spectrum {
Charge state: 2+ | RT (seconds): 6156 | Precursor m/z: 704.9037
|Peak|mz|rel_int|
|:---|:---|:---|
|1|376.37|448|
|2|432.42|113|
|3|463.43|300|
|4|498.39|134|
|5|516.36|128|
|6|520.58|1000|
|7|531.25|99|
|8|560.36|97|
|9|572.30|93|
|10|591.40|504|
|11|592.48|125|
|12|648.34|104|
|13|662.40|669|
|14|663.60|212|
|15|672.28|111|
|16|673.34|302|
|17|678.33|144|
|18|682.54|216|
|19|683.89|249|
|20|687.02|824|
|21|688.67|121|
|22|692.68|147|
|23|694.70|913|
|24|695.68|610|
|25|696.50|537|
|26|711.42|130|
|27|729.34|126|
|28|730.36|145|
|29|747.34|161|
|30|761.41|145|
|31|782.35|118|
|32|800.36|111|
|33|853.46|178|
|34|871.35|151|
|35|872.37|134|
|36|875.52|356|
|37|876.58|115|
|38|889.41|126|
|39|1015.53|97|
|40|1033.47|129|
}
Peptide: FTVSVNVAAGSK[+229.1629], 99%
Molecular formula: C60[13C]4H106N15[15N]O19; Calculated monoisotopic mass: 1407.7925 Da; Matched intensity: 48%; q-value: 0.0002; From protein: Inter-alpha-trypsin inhibitor heavy chain H3 (Itih3, Q61704); Neutral mass: 1407.793 Da; Order not fixed by the main ion series: F1-V3, S4-V5
Explained peaks: y3 at 520.58, y5 at 662.40, y4 at 591.40, y1 at 376.37, y7 at 875.52, y2 at 463.43, b7 at 747.34, b9-H2O at 871.35, y6 at 761.41, b7-NH3 at 730.36, b11 at 1033.47, b5-H2O at 516.36, b9 at 889.41, b7-H2O at 729.34, y4 isotope at 592.48, y7 isotope at 876.58, b8-H2O at 800.36, b6 at 648.34, y9^2+ at 531.25, b11-H2O at 1015.53

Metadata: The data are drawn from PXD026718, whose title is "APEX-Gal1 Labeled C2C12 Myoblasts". Derived from Mus musculus. Peptides were generated by digestion with trypsin. Which instrument and fragmentation? Orbitrap Fusion and CID. Fragment m/z values are accurate only to about 0.5.